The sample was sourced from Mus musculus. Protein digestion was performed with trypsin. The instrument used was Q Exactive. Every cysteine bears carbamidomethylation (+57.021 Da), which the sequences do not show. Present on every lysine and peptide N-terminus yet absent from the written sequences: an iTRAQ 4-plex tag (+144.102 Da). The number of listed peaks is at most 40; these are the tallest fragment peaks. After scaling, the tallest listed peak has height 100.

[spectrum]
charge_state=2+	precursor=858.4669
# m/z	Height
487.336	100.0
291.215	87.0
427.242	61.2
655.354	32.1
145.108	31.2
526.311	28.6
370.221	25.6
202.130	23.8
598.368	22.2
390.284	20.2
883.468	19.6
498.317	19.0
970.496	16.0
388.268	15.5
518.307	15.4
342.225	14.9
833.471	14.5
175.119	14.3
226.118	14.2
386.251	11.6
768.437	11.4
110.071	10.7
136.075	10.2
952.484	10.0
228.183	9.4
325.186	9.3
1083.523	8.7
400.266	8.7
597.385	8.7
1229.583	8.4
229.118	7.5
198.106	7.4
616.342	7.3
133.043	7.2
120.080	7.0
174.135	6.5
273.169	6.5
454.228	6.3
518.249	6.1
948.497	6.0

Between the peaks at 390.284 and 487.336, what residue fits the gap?
Observed difference: 97.052. Matching residue: proline (P). Residue mass: 97.053.

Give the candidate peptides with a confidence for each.
GPAGVELN(+0.98)SMQPVK
Conf.: almost certain

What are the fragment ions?
291.22 is y1 | 390.28 is y2 | 487.34 is y3 | 833.47 is y6 | 948.50 is y7 | 202.13 is b1 | 370.22 is b3 | 427.24 is b4 | 526.31 is b5 | 655.35 is b6 | 768.44 is b7 | 883.47 is b8 | 970.50 is b9 | 597.39 is y4-H2O | 598.37 is y4-NH3 | 952.48 is b9-H2O | 1083.52 is b10-H2O | 174.14 is a1 | 342.23 is a3 | 498.32 is a5 | 226.12 is int(QP) | 229.12 is int(VE) | 325.19 is int(QPV) | 454.23 is int(PAGVE) | 145.11 is whole tag

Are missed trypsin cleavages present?
Zero missed sites.